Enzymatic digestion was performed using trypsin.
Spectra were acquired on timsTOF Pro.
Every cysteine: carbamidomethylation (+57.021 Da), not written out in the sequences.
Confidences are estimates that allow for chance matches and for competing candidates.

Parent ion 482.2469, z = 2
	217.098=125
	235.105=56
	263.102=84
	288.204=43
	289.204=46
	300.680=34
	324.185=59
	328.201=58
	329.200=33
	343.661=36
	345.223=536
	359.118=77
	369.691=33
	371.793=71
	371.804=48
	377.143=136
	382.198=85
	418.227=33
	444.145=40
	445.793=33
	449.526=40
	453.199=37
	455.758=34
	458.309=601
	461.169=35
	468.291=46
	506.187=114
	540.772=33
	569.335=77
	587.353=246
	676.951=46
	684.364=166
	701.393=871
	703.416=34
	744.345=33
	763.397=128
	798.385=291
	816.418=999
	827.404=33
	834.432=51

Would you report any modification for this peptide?
No reportable modification.

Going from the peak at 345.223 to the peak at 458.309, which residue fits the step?
Between the peaks lies a gap of 113.086, matching leucine or isoleucine (L/I), for which the residue mass is 113.084.

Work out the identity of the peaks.
y2 +LR at 288.204; y3 +G at 345.223; y4 +I at 458.309; y5 +E at 587.353; y6 +N at 701.393; y7 +D at 816.418; b2 +FD at 263.102; b3 +N at 377.143; b4 +E at 506.187; y3-NH3 at 328.201; y5-H2O at 569.335; y6-NH3 at 684.364; a2 at 235.105; internal DNE at 359.118

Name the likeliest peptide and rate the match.
FDNEIGLR
Conf.: confident

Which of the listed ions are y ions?
y2, y3, y4, y5, y6 and y7.

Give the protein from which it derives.
OAR protein (CCNA_00974, A0A0H3C6X0), residues 590 to 597.